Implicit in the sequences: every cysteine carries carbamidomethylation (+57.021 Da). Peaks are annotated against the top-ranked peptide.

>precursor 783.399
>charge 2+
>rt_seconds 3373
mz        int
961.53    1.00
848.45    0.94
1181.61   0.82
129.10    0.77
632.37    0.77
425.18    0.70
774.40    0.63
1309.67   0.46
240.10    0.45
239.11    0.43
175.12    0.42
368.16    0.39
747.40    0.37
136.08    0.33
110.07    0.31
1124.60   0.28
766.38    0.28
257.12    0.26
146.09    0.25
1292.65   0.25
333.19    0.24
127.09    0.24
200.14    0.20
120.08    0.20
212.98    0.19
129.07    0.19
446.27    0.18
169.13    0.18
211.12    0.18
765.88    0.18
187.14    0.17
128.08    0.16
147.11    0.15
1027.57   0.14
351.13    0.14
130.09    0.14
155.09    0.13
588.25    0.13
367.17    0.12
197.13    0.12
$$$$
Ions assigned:
- Y immonium, 136.08
- y(1), 175.12
- b(2)-H2O, 239.11
- b(2)-NH3, 240.10
- b(2), 257.12
- y(3), 333.19
- b(3)-H2O, 367.17
- b(3)-NH3, 368.16
- b(4)-NH3, 425.18
- y(4), 446.27
- b(5)-NH3, 588.25
- y(6), 632.37
- y(7), 747.40
- precursor-H2O²⁺, 774.40
- y(8), 848.45
- y(9), 961.53
- y(10), 1124.60
- y(11), 1181.61
- y(12)-NH3, 1292.65
- y(12), 1309.67
Proposed peptides:
  QQQGYLTDSVLSAR (0.99)
Mods: none | Explained intensity: 68% | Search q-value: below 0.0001 | Protein: K Homology domain-containing protein (DPMN_139312, A0A9D4G8X1) | Taxon: Dreissena polymorpha | Residues the ladder does not order: S9-V10, S12-A13

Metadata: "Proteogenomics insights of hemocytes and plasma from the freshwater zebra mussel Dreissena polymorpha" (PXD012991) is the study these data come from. Origin (species): Dreissena polymorpha. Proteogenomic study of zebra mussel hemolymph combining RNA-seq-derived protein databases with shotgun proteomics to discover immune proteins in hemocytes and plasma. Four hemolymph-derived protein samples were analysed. The protease here was trypsin. Spectra were acquired on Q Exactive.